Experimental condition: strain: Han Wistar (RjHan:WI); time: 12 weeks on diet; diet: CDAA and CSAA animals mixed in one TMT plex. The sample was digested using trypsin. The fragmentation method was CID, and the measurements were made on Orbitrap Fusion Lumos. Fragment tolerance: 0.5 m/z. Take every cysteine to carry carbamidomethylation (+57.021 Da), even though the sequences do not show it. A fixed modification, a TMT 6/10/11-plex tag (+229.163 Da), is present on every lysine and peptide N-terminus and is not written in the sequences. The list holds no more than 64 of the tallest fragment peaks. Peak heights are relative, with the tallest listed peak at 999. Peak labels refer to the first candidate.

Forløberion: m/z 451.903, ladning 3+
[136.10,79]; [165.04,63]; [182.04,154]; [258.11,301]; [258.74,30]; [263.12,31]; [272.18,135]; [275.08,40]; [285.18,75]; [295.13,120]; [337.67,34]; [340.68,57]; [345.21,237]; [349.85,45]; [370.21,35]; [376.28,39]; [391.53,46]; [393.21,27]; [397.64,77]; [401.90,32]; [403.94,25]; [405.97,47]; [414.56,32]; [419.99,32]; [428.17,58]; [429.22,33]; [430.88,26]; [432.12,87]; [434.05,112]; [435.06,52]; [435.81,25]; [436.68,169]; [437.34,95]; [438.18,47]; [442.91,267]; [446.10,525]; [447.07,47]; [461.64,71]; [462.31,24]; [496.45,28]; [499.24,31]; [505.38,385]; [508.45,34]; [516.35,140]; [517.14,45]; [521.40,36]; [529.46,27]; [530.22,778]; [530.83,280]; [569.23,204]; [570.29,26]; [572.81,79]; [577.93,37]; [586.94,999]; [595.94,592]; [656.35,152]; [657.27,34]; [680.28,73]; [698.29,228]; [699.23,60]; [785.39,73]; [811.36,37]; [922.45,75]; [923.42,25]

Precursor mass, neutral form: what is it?
1352.687 Da [(m/z − 1.00728) × 3].

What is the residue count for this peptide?
9 residues long.

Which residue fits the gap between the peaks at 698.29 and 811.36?
Difference 113.07, in line with leucine or isoleucine (L/I) (residue mass 113.08).

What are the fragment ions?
{"y1 +Y": 182.04, "y2 +L": 295.13, "y3 +H": 432.12, "y4 +H": 569.23, "y4²⁺": 285.18, "y5 +E": 698.29, "y6 +L": 811.36, "y8²⁺ +TP": 505.38, "b1 +D": 345.21, "b3²⁺ +TP": 272.18, "b4 +L": 656.35, "b5 +E": 785.39, "b5²⁺": 393.21, "b6 +H": 922.45, "b7²⁺ +H": 530.22, "b8²⁺ +L": 586.94, "y5-H2O": 680.28, "b2-H2O": 428.17, "imm. Y": 136.10, "y4 iso1": 570.29, "b4 iso1": 657.27, "y5 iso1": 699.23, "b6 iso1": 923.42}

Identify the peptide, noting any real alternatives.
  DTPLEHHLY: secure